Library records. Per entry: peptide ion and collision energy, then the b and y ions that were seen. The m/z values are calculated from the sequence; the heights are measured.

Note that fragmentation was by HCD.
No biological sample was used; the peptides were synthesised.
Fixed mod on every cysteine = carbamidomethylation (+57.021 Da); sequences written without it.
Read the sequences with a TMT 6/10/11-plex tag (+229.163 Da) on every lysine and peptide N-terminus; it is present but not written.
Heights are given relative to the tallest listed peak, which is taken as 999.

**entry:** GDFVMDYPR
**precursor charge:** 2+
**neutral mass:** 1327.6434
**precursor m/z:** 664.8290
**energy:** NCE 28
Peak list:
175.119 80 "y1",
272.172 60 "y2",
287.192 10 "b1",
402.219 160 "b2",
435.235 999 "y3",
549.287 40 "b3",
648.355 90 "b4",
681.302 20 "y5",
779.396 40 "b5",
780.371 20 "y6",
894.423 869 "b6",
927.439 110 "y7",
1042.466 10 "y8",
1057.486 120 "b7"

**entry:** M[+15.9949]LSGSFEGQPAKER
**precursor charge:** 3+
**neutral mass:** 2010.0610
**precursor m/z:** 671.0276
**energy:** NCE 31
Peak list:
175.119 400 "y1",
415.258 599 "y5²⁺",
507.798 999 "y7²⁺",
717.881 200 "y11²⁺",
761.397 400 "y12²⁺",
817.939 400 "y13²⁺",
829.509 599 "y5",
918.982 200 "b13²⁺",
997.486 200 "b7"

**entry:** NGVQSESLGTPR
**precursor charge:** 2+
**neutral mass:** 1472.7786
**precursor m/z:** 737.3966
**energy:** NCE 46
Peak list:
175.119 561 "y1",
272.172 671 "y2",
344.213 671 "b1",
401.235 999 "b2",
430.241 137 "y4",
500.303 931 "b3",
543.325 110 "y5",
628.362 657 "b4",
630.357 315 "y6",
715.394 315 "b5",
759.400 55 "y7",
844.436 370 "b6",
846.432 123 "y8",
931.468 329 "b7",
974.490 55 "y9",
1044.552 41 "b8",
1073.559 27 "y10",
1101.574 55 "b9",
1130.580 68 "y11"

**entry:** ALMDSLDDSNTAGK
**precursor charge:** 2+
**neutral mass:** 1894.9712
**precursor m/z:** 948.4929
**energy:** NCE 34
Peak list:
301.207 769 "b1",
376.276 370 "y1",
414.291 699 "b2",
433.297 609 "y2",
504.334 350 "y3",
545.332 310 "b3",
605.382 200 "y4",
660.359 999 "b4",
719.425 130 "y5",
747.391 200 "b5",
806.457 500 "y6",
860.475 100 "b6",
921.484 290 "y7",
975.502 270 "b7",
1036.511 160 "y8",
1090.529 280 "b8",
1149.595 70 "y9",
1177.561 40 "b9",
1236.627 260 "y10",
1291.604 60 "b10",
1351.654 100 "y11",
1392.651 30 "b11",
1463.689 20 "b12",
1482.694 50 "y12",
1520.710 10 "b13",
1595.778 20 "y13"

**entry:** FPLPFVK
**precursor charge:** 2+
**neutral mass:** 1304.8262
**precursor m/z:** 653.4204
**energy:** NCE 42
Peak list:
360.236 40 "y4²⁺",
376.276 689 "y1",
377.239 779 "b1",
416.778 30 "y5²⁺",
474.291 190 "b2",
475.344 350 "y2",
587.375 250 "b3",
622.413 180 "y3",
719.465 999 "y4",
831.497 70 "b5",
832.549 110 "y5",
929.602 310 "y6"

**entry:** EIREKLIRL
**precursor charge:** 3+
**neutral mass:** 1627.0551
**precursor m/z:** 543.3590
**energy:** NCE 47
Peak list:
132.102 120 "y1",
288.203 330 "y2",
314.703 130 "b3²⁺",
359.213 999 "b1",
379.224 110 "b4²⁺",
401.287 230 "y3",
436.318 140 "y5²⁺",
472.297 390 "b2",
500.839 260 "y6²⁺",
578.890 769 "y7²⁺",
614.395 190 "b6²⁺",
628.398 120 "b3",
635.432 330 "y8²⁺",
757.441 260 "b4"

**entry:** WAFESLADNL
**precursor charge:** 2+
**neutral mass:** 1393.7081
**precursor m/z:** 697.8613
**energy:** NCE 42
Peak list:
132.102 60 "y1",
246.145 60 "y2",
416.250 490 "b1",
487.287 939 "b2",
634.355 679 "b3",
763.398 999 "b4",
850.430 979 "b5",
963.514 100 "b6",
1034.551 40 "b7",
1149.578 70 "b8"

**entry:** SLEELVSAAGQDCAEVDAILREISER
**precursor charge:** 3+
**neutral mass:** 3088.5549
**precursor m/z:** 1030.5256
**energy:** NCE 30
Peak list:
175.119 204 "y1",
317.202 41 "b1",
430.286 41 "b2",
504.278 41 "y4",
543.817 999 "y9²⁺",
559.329 82 "b3",
650.865 102 "y11²⁺",
688.371 143 "b4",
750.904 61 "y13²⁺",
801.456 163 "b5",
900.524 122 "b6",
980.973 61 "y17²⁺",
987.556 122 "b7",
1016.492 184 "y18²⁺",
1095.526 82 "y20²⁺",
1129.630 102 "b9",
1145.061 61 "y21²⁺",
1201.603 82 "y22²⁺",
1266.124 61 "y23²⁺",
1293.650 61 "b22²⁺",
1330.645 102 "y24²⁺",
1429.737 122 "b12",
1458.229 122 "b25²⁺"

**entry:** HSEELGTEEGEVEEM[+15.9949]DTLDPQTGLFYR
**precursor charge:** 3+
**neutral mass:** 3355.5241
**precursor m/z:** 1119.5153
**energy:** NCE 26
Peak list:
175.119 80 "y1",
338.182 120 "y2",
485.251 160 "y3",
491.261 110 "y8²⁺",
492.253 50 "b7²⁺",
556.775 40 "b8²⁺",
621.296 50 "b9²⁺",
649.807 100 "b10²⁺",
655.356 150 "y5",
712.346 90 "b4",
714.328 430 "b11²⁺",
756.404 170 "y6",
763.862 180 "b12²⁺",
825.430 130 "b5",
828.384 130 "b13²⁺",
892.905 160 "b14²⁺",
966.423 110 "b15²⁺",
981.515 999 "y8",
983.500 120 "b7",
1023.936 110 "b16²⁺",
1074.460 130 "b17²⁺",
1096.542 430 "y9",
1112.542 90 "b8",
1188.515 280 "b19²⁺",
1209.626 110 "y10",
1237.042 50 "b20²⁺",
1241.585 130 "b9",
1425.701 50 "y12",
1427.649 90 "b11",
1526.717 110 "b12"

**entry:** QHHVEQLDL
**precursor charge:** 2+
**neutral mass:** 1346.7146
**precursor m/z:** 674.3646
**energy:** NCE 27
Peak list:
247.129 20 "y2",
358.229 40 "b1",
360.213 20 "y3",
366.211 70 "b4²⁺",
430.732 140 "b5²⁺",
488.271 50 "y4",
494.762 749 "b6²⁺",
551.304 609 "b7²⁺",
608.817 999 "b8²⁺",
617.314 40 "y5",
632.347 130 "b3",
731.415 240 "b4",
853.441 30 "y7",
860.458 120 "b5",
988.516 20 "b6",
990.500 10 "y8"

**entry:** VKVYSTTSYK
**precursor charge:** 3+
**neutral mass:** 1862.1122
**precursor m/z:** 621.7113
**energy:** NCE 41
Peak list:
329.239 529 "b1",
343.752 789 "b2²⁺",
376.276 999 "y1",
393.286 579 "b3²⁺",
474.818 579 "b4²⁺",
518.334 380 "b5²⁺",
539.339 480 "y2",
568.858 240 "b6²⁺",
619.381 250 "b7²⁺",
626.371 599 "y3",
662.897 80 "b8²⁺",
686.497 250 "b2",
727.419 450 "y4",
767.948 210 "y9²⁺",
785.565 140 "b3",
828.466 280 "y5",
915.498 400 "y6",
948.628 60 "b4",
1078.562 310 "y7",
1177.630 120 "y8"

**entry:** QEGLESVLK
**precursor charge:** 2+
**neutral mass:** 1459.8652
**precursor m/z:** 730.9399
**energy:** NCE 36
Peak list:
358.229 746 "b1",
376.276 999 "y1",
487.271 676 "b2",
489.360 676 "y2",
544.293 324 "b3",
588.428 225 "y3",
657.377 394 "b4",
675.460 661 "y4",
786.419 591 "b5",
804.503 366 "y5",
873.452 464 "b6",
917.587 127 "y6",
972.520 436 "b7",
974.608 563 "y7",
1085.604 394 "b8",
1103.651 535 "y8"

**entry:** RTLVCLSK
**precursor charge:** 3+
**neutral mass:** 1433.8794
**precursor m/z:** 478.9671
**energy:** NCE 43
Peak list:
193.639 80 "b1²⁺",
244.163 180 "b2²⁺",
300.705 130 "b3²⁺",
350.239 80 "b4²⁺",
376.276 420 "y1",
386.271 120 "b1",
418.249 20 "y5²⁺",
430.255 210 "b5²⁺",
463.308 999 "y2",
486.797 40 "b6²⁺",
487.319 60 "b2",
530.313 40 "b7²⁺",
576.392 300 "y3",
600.403 100 "b3",
699.471 90 "b4",
736.422 260 "y4",
835.491 40 "y5",
859.502 30 "b5"